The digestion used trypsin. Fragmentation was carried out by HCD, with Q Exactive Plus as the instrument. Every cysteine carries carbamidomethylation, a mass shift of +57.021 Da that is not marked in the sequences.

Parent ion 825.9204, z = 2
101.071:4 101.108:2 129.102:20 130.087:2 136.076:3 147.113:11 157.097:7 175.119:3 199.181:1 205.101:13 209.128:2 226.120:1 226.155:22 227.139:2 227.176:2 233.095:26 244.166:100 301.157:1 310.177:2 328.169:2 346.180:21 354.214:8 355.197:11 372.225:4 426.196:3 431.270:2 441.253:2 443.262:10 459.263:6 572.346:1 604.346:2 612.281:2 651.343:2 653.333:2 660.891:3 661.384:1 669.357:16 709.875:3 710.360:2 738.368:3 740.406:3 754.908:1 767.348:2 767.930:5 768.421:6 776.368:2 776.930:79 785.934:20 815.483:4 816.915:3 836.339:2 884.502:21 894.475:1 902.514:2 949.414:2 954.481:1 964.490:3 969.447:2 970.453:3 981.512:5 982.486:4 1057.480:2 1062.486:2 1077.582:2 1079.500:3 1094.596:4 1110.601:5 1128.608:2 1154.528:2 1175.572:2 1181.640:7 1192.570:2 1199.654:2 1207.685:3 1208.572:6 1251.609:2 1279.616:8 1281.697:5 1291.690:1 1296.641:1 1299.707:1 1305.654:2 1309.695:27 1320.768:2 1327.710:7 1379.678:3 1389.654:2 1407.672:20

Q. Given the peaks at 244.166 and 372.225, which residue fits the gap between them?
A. The residue matching the gap of 128.059 is glutamine (Q), residue mass 128.059.

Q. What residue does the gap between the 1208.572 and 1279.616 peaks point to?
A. The distance between the peaks is 71.044, which fits the residue mass of alanine (A), 71.037.

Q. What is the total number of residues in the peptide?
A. A total of 14 residues.

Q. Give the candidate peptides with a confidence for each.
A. TMLLLSRS[+79.9663]PEAQPK
Reliability: firm

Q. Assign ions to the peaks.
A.
244.17  y2
776.93  parent-H3PO4++
1309.70  b12-H3PO4
233.10  b2
226.16  y2-H2O
346.18  b3
884.50  b8-H3PO4
1407.67  b12
129.10  y1-H2O
669.36  y6
205.10  a2
147.11  y1
355.20  y3-NH3
443.26  y4
354.21  y3-H2O
1279.62  b11
1181.64  b11-H3PO4
459.26  b4
1208.57  b10
981.51  y9-H3PO4
1110.60  b10-H3PO4
1094.60  y10-H3PO4
815.48  b7
982.49  b8
101.07  Q immonium
372.23  y3
816.92  parent-H2O++
426.20  internal PEAQ
1207.69  y11-H3PO4
1379.68  a12
709.88  y12++
660.89  y12-H3PO4++
1079.50  y9
130.09  y1-NH3
1251.61  a11
227.14  y2-NH3
101.11  K immonium
651.34  y6-H2O
431.27  a4
1320.77  y12-H3PO4
227.18  internal LL
1192.57  y10
441.25  b4-H2O
1305.65  y11
1389.65  b12-H2O
653.33  y11++
328.17  b3-H2O
604.35  y11-H3PO4++
572.35  b5
199.18  internal LL-CO
954.48  a8
894.48  y8-H3PO4
226.12  internal QP

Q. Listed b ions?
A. b2, b3, b4, b5, b7, b8, b10, b11 and b12.

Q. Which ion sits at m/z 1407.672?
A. The ion b12 gives the peak at m/z 1407.672; it corresponds to the first 12 residues (TMLLLSRSPEAQ), charge 1+.

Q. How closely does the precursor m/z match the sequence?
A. The calculated m/z comes out at 825.9179, for an error of +3.1 ppm.

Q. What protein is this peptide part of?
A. Double-stranded RNA-specific adenosine deaminase (ADAR, P55265), residues 818 to 831.